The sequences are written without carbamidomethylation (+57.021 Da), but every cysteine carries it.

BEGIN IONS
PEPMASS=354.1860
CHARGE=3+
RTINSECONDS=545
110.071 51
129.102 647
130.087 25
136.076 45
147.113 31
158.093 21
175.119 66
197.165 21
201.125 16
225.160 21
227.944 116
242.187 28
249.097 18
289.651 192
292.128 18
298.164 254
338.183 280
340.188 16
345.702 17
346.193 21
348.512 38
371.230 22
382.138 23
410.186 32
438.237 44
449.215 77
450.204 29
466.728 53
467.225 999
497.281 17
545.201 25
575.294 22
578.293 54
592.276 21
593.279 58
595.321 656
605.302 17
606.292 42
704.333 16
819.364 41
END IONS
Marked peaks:
- 110.071: immonium H
- 129.102: y1-H2O
- 130.087: y1-NH3
- 136.076: immonium Y
- 147.113: y1
- 225.160: b2-NH3
- 242.187: b2
- 340.188: b3-NH3
- 348.512: prec-NH3³⁺
- 410.186: y6²⁺
- 438.237: y3
- 466.728: y7²⁺
- 575.294: y4
- 605.302: b5-H2O
- 606.292: b5-NH3
- 704.333: y5
- 819.364: y6
ID: KLDEHYQK
How sure: highly likely
Modifications: none; Explained intensity: 28%; Bond coverage: 6 of 7; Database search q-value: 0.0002; Observed mass: 1059.536 Da

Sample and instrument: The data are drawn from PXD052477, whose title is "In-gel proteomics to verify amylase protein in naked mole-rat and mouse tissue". Organisms in this study: Mus musculus and Heterocephalus glaber. Sample conditions: extract: in-gel tryptic digest. Proteolytic enzyme: trypsin. Instrument: Orbitrap Exploris 480; fragmentation: HCD.